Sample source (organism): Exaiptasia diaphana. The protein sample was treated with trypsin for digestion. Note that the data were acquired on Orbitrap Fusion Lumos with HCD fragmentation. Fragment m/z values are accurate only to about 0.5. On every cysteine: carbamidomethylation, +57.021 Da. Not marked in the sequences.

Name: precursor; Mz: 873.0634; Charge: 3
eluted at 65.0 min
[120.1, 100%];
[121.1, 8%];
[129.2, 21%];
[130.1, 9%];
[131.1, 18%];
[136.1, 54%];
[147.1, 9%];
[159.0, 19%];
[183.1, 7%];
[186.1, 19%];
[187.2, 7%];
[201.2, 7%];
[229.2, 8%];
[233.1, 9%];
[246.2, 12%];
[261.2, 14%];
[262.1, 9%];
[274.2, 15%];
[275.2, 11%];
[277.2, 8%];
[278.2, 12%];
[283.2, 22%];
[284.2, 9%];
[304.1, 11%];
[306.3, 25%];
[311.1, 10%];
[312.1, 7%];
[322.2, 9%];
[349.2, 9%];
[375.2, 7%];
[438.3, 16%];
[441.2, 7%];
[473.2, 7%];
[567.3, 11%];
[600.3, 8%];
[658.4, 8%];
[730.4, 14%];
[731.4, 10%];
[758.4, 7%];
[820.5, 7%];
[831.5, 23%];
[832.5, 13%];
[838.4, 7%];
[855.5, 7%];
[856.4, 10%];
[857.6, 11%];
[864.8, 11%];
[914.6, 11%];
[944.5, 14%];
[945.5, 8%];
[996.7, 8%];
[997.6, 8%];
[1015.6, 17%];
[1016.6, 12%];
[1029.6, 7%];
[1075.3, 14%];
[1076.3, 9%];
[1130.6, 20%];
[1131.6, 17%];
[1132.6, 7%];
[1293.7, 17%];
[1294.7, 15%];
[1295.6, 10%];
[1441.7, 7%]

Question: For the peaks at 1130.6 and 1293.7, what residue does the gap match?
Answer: The step is 163.1; tyrosine (Y) has residue mass 163.1 and matches it.

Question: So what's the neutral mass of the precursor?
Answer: A neutral mass of 2616.168 Da follows from (m/z − 1.00728) × 3.

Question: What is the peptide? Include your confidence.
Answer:
  SAFYSAYNADSFYDALTYEYKK, 99%

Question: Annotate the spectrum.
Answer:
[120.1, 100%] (F immonium);
[121.1, 8%] (n/a);
[129.2, 21%] (y1-H2O);
[130.1, 9%] (n/a);
[131.1, 18%] (a2);
[136.1, 54%] (Y immonium);
[147.1, 9%] (y1);
[159.0, 19%] (b2);
[183.1, 7%] (n/a);
[186.1, 19%] (n/a);
[187.2, 7%] (n/a);
[201.2, 7%] (n/a);
[229.2, 8%] (n/a);
[233.1, 9%] (n/a);
[246.2, 12%] (n/a);
[261.2, 14%] (n/a);
[262.1, 9%] (n/a);
[274.2, 15%] (n/a);
[275.2, 11%] (n/a);
[277.2, 8%] (n/a);
[278.2, 12%] (a3);
[283.2, 22%] (n/a);
[284.2, 9%] (n/a);
[304.1, 11%] (n/a);
[306.3, 25%] (b3);
[311.1, 10%] (n/a);
[312.1, 7%] (n/a);
[322.2, 9%] (n/a);
[349.2, 9%] (n/a);
[375.2, 7%] (n/a);
[438.3, 16%] (y3);
[441.2, 7%] (a4);
[473.2, 7%] (y7^2);
[567.3, 11%] (y4);
[600.3, 8%] (n/a);
[658.4, 8%] (n/a);
[730.4, 14%] (y5);
[731.4, 10%] (n/a);
[758.4, 7%] (n/a);
[820.5, 7%] (y20^3);
[831.5, 23%] (y6);
[832.5, 13%] (y6 isotope);
[838.4, 7%] (n/a);
[855.5, 7%] (n/a);
[856.4, 10%] (n/a);
[857.6, 11%] (y14^2);
[864.8, 11%] (n/a);
[914.6, 11%] (y15^2);
[944.5, 14%] (y7);
[945.5, 8%] (y7 isotope);
[996.7, 8%] (n/a);
[997.6, 8%] (y8-H2O);
[1015.6, 17%] (y8);
[1016.6, 12%] (y8 isotope);
[1029.6, 7%] (n/a);
[1075.3, 14%] (y18^2);
[1076.3, 9%] (n/a);
[1130.6, 20%] (y9);
[1131.6, 17%] (y9 isotope);
[1132.6, 7%] (n/a);
[1293.7, 17%] (y10);
[1294.7, 15%] (y10 isotope);
[1295.6, 10%] (n/a);
[1441.7, 7%] (n/a)

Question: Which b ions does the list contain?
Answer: b2 and b3.

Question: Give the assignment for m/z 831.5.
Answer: mz=831.5; ion=y6; description=the last 6 residues (TYEYKK), charge 1+